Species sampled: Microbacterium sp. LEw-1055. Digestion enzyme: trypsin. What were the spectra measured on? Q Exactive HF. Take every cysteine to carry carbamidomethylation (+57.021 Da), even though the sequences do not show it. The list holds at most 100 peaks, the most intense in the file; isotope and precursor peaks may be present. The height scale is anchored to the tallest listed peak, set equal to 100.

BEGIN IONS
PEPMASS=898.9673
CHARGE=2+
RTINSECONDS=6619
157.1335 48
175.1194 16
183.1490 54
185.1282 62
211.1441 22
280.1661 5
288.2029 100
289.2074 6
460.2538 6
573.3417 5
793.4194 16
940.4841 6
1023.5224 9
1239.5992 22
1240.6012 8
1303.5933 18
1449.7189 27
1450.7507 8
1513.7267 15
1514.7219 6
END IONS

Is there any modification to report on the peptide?
Yes. Mods: oxidation on M8.

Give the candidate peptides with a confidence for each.
ALVPLSEM(+15.99)FGYIGDLR [0.99]

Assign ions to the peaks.
288.20 = y2; 185.13 = b2; 183.15 = internal PL-28; 157.13 = a2; 211.14 = internal PL; 1239.60 = y11-64; 1303.59 = y11; 793.42 = y7; 175.12 = y1; 1513.73 = y13; 1023.52 = y9-64; 1240.60 = y11-64 iso1; 1514.72 = y13 iso1; 460.25 = y4; 289.21 = y2 iso1; 940.48 = y8; 573.34 = y5

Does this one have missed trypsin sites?
Missed cleavages: none.

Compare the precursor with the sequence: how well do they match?
The calculated m/z equals 898.9662; accordingly, the error equals +1.2 ppm.

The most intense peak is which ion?
m/z 288.2029 is identified as y2, representing the last 2 residues (LR), charge 1+.